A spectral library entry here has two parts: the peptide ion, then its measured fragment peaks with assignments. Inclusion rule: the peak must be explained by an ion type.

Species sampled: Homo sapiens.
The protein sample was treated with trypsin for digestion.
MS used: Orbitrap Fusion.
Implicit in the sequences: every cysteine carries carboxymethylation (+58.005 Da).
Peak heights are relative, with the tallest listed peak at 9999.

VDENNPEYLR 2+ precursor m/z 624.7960
175.119 <1373> = y1
187.108 <1653> = a2
215.103 <2151> = b2
244.093 <740> = internal EN
288.204 <1501> = y2
339.189 <563> = y5++
451.268 <1918> = y3
562.299 <635> = y4-H2O
580.311 <1517> = y4
677.366 <9999> = y5
791.412 <2215> = y6
905.455 <2661> = y7
1034.491 <1860> = y8
1149.518 <1390> = y9
Est. probability: 99%

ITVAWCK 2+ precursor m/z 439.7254
129.102 <5000> = y1-H2O
130.086 <2177> = y1-NH3
147.113 <3506> = y1
159.092 <4907> = W immonium
187.144 <7098> = a2
197.129 <2957> = b2-H2O
215.139 <3881> = b2
272.163 <1432> = internal TVA
290.118 <1583> = y2-H2O
308.129 <9999> = y2
357.195 <1313> = internal VAW
494.210 <6756> = y3
565.247 <7519> = y4
664.317 <6312> = y5
765.367 <6437> = y6
Est. probability: 99%

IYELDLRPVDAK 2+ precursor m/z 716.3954
129.102 <9999> = y1-H2O
130.086 <4445> = y1-NH3
136.076 <8437> = Y immonium
147.113 <6229> = y1
201.124 <3349> = y2-NH3
218.151 <9176> = y2
249.160 <9746> = a2
277.156 <4139> = b2
406.198 <2372> = b3
659.857 <5954> = y11++
798.486 <5327> = y7
913.510 <4132> = y8
1155.656 <6099> = y10
1214.659 <7282> = b10
Est. probability: 99%

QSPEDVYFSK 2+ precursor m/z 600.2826
120.081 <2214> = F immonium
129.102 <3571> = y1-H2O
130.086 <2011> = y1-NH3
136.076 <2485> = Y immonium
147.113 <3437> = y1
188.103 <3887> = a2
198.088 <5182> = b2-H2O
199.071 <1779> = b2-NH3
199.108 <1874> = internal PE-CO
216.098 <2750> = b2
216.135 <1378> = y2-H2O
227.103 <2730> = internal PE
234.145 <4721> = y2
296.126 <798> = b3-NH3
342.132 <4869> = internal PED
381.215 <3963> = y3
441.200 <1834> = internal PEDV
483.736 <1759> = y8-H2O++
492.742 <8947> = y8++
539.215 <2005> = b5-H2O
540.203 <2374> = b5-NH3
544.281 <5421> = y4
591.283 <3856> = precursor-H2O++
591.783 <4817> = precursor-NH3++
604.265 <1434> = internal PEDVY
638.284 <1590> = b6-H2O
639.276 <800> = b6-NH3
643.350 <3439> = y5
751.335 <735> = internal PEDVYF
758.379 <5321> = y6
801.353 <2187> = b7-H2O
869.414 <856> = y7-H2O
887.425 <4160> = y7
948.426 <799> = b8-H2O
966.465 <792> = y8-H2O
984.477 <9999> = y8
1071.503 <896> = y9
Est. probability: 99%